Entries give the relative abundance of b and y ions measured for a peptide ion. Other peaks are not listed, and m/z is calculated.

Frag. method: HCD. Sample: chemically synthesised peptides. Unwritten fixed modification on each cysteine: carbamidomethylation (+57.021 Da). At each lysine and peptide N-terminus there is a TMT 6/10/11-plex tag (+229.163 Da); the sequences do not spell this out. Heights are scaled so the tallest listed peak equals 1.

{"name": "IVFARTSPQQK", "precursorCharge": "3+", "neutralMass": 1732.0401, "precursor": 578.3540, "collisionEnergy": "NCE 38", "ions": [[316.700, 0.03, "y3++"], [343.254, 0.88, "b1"], [365.226, 0.76, "y4++"], [376.276, 0.82, "y1"], [408.768, 0.33, "b5++"], [442.323, 0.58, "b2"], [459.292, 0.06, "b6++"], [502.808, 0.15, "b7++"], [504.334, 0.76, "y2"], [537.317, 0.06, "y7++"], [572.835, 0.12, "y8++"], [589.391, 0.55, "b3"], [615.364, 0.36, "b9++"], [632.393, 0.30, "y3"], [646.370, 0.42, "y9++"], [660.428, 0.30, "b4"], [679.393, 0.15, "b10++"], [695.904, 1.00, "y10++"], [729.446, 0.91, "y4"], [816.478, 0.21, "y5"], [917.525, 0.21, "y6"], [1004.609, 0.03, "b7"]]}

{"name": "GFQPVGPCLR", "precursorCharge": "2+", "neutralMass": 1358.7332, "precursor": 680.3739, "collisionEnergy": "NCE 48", "ions": [[175.119, 0.84, "y1"], [287.192, 1.00, "b1"], [288.203, 0.26, "y2"], [434.260, 0.75, "b2"], [448.234, 0.03, "y3"], [545.286, 0.11, "y4"], [562.319, 0.99, "b3"], [602.308, 0.12, "y5"], [659.371, 0.07, "b4"], [701.376, 0.03, "y6"], [758.440, 0.07, "b5"], [798.429, 0.12, "y7"], [815.461, 0.06, "b6"], [926.488, 0.01, "y8"]]}

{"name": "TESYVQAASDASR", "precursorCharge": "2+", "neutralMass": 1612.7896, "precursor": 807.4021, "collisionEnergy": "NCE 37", "ions": [[175.119, 0.38, "y1"], [262.151, 0.06, "y2"], [331.218, 0.21, "b1"], [333.188, 1.00, "y3"], [448.215, 0.05, "y4"], [460.260, 0.27, "b2"], [535.247, 0.06, "y5"], [547.292, 0.27, "b3"], [606.284, 0.08, "y6"], [677.321, 0.12, "y7"], [710.356, 0.48, "b4"], [805.380, 0.11, "y8"], [809.424, 0.33, "b5"], [904.448, 0.11, "y9"], [937.483, 0.22, "b6"], [1008.520, 0.11, "b7"], [1067.512, 0.07, "y10"], [1079.557, 0.06, "b8"], [1154.544, 0.16, "y11"], [1166.589, 0.02, "b9"], [1281.616, 0.10, "b10"], [1283.586, 0.10, "y12"], [1352.653, 0.01, "b11"], [1439.685, 0.06, "b12"]]}

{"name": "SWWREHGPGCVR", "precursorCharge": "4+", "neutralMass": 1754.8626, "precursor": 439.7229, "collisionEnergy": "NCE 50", "ions": [[175.119, 0.77, "y1"], [246.123, 0.07, "y4++"], [274.187, 0.19, "y2"], [294.650, 0.05, "y5++"], [317.202, 0.70, "b1"], [423.235, 0.30, "b4++"], [434.218, 0.16, "y3"], [456.211, 0.03, "y8++"], [487.756, 0.03, "b5++"], [491.239, 1.00, "y4"], [503.282, 0.51, "b2"], [556.285, 0.01, "b6++"], [584.796, 0.01, "b7++"], [588.292, 0.15, "y5"], [645.314, 0.09, "y6"], [689.361, 0.19, "b3"], [782.373, 0.02, "y7"], [791.383, 0.03, "b11++"], [845.462, 0.01, "b4"]]}

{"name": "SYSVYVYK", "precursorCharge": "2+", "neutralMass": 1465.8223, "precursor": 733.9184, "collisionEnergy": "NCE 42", "ions": [[317.202, 0.56, "b1"], [376.276, 1.00, "y1"], [480.266, 0.30, "b2"], [539.339, 0.40, "y2"], [567.298, 0.68, "b3"], [666.366, 0.56, "b4"], [801.471, 0.31, "y4"], [829.429, 0.52, "b5"], [900.539, 0.13, "y5"], [928.498, 0.14, "b6"], [987.571, 0.07, "y6"]]}

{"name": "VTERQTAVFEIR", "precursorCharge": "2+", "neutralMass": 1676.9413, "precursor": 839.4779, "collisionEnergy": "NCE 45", "ions": [[175.119, 1.00, "y1"], [288.203, 0.50, "y2"], [329.239, 0.29, "b1"], [417.246, 0.03, "y3"], [430.286, 0.12, "b2"], [472.772, 0.05, "b6++"], [508.290, 0.06, "b7++"], [557.825, 0.09, "b8++"], [559.329, 0.18, "b3"], [560.317, 0.07, "y9++"], [564.314, 0.05, "y4"], [631.359, 0.04, "b9++"], [663.382, 0.03, "y5"], [695.880, 0.04, "b10++"], [715.430, 0.08, "b4"], [734.420, 0.05, "y6"], [835.467, 0.05, "y7"], [944.536, 0.03, "b6"], [963.526, 0.06, "y8"], [1015.573, 0.05, "b7"], [1114.642, 0.05, "b8"], [1390.753, 0.03, "b10"]]}

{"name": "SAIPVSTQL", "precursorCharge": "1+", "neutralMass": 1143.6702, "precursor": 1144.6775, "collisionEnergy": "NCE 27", "ions": [[260.160, 0.01, "y2"], [317.202, 0.03, "b1"], [388.239, 0.16, "b2"], [448.240, 0.02, "y4"], [501.323, 1.00, "b3"], [598.376, 0.02, "b4"], [644.361, 0.43, "y6"], [697.445, 0.26, "b5"], [757.445, 0.04, "y7"], [784.477, 0.15, "b6"], [885.524, 0.12, "b7"], [1013.583, 0.16, "b8"]]}

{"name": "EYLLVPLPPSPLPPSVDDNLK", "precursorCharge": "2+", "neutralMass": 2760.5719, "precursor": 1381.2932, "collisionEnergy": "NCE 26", "ions": [[359.213, 0.01, "b1"], [376.276, 0.02, "y1"], [522.276, 0.02, "b2"], [603.403, 0.04, "y3"], [635.360, 0.04, "b3"], [718.430, 0.03, "y4"], [748.444, 0.20, "b4"], [833.457, 0.01, "y5"], [847.513, 1.00, "b5"], [852.972, 0.15, "y14++"], [944.565, 0.02, "b6"], [958.041, 0.11, "y16++"], [1007.575, 0.02, "y17++"], [1057.650, 0.37, "b7"], [1154.702, 0.01, "b8"], [1213.663, 0.10, "y9"], [1338.787, 0.01, "b10"], [1423.799, 0.03, "y11"], [1510.831, 0.01, "y12"], [1548.924, 0.03, "b12"], [1607.884, 0.02, "y13"], [1704.937, 0.12, "y14"], [1915.074, 0.08, "y16"]]}

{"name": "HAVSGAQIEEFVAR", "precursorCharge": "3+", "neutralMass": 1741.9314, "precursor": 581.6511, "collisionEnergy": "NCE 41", "ions": [[175.119, 0.52, "y1"], [184.118, 0.09, "b1++"], [219.637, 0.11, "b2++"], [246.156, 0.21, "y2"], [269.171, 0.16, "b3++"], [312.687, 0.13, "b4++"], [341.198, 0.63, "b5++"], [345.224, 0.15, "y3"], [367.229, 0.83, "b1"], [376.716, 0.15, "b6++"], [432.235, 0.02, "y7++"], [438.266, 1.00, "b2"], [440.746, 0.07, "b7++"], [492.293, 0.35, "y4"], [537.335, 0.43, "b3"], [621.336, 0.33, "y5"], [624.367, 0.17, "b4"], [681.388, 0.34, "b5"], [750.378, 0.48, "y6"], [752.425, 0.30, "b6"], [863.462, 0.22, "y7"], [880.484, 0.12, "b7"], [991.521, 0.03, "y8"], [1119.579, 0.01, "y10"], [1206.611, 0.01, "y11"]]}

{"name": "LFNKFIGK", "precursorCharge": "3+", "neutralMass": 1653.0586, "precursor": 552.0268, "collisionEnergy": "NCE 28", "ions": [[343.254, 0.42, "b1"], [376.276, 0.13, "y1"], [433.297, 0.60, "y2"], [481.315, 0.38, "b4++"], [490.323, 0.17, "b2"], [525.857, 0.23, "y5++"], [546.381, 0.51, "y3"], [554.850, 0.51, "b5++"], [582.879, 0.28, "y6++"], [604.366, 0.11, "b3"], [611.392, 0.46, "b6++"], [639.902, 0.11, "b7++"], [656.413, 1.00, "y7++"], [693.450, 0.31, "y4"]]}

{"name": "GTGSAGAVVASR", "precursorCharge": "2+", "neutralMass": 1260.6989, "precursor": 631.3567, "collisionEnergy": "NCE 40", "ions": [[175.119, 0.58, "y1"], [262.151, 0.09, "y2"], [287.192, 0.20, "b1"], [333.188, 0.10, "y3"], [388.239, 0.13, "b2"], [432.257, 0.10, "y4"], [445.261, 0.07, "b3"], [531.325, 0.04, "y5"], [532.293, 0.14, "b4"], [602.362, 0.04, "y6"], [603.330, 0.10, "b5"], [659.383, 0.12, "y7"], [660.351, 0.39, "b6"], [730.421, 0.13, "y8"], [731.389, 1.00, "b7"], [817.453, 0.06, "y9"], [830.457, 0.71, "b8"], [874.474, 0.17, "y10"], [929.525, 0.19, "b9"], [975.522, 0.09, "y11"], [1000.562, 0.08, "b10"], [1087.594, 0.15, "b11"]]}

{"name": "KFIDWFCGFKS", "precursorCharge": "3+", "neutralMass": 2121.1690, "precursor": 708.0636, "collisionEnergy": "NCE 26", "ions": [[294.218, 0.03, "b1++"], [367.752, 0.03, "b2++"], [414.218, 0.04, "y5++"], [424.294, 0.10, "b3++"], [463.308, 0.06, "y2"], [481.807, 1.00, "b4++"], [574.847, 0.20, "b5++"], [610.376, 0.04, "y3"], [648.381, 0.27, "b6++"], [667.398, 0.17, "y4"], [728.397, 0.16, "b7++"], [756.907, 0.06, "b8++"], [827.428, 0.21, "y5"], [830.442, 0.03, "b9++"], [962.608, 0.02, "b4"], [974.497, 0.09, "y6"], [1160.576, 0.23, "y7"], [1275.603, 0.03, "y8"]]}

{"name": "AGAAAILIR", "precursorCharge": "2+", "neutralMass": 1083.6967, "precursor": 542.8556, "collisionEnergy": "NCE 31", "ions": [[175.119, 1.00, "y1"], [301.207, 0.25, "b1"], [429.266, 0.25, "b3"], [571.340, 0.50, "b5"], [656.445, 0.12, "y6"], [684.424, 1.00, "b6"], [784.504, 0.50, "y8"], [797.508, 0.88, "b7"], [910.592, 0.38, "b8"]]}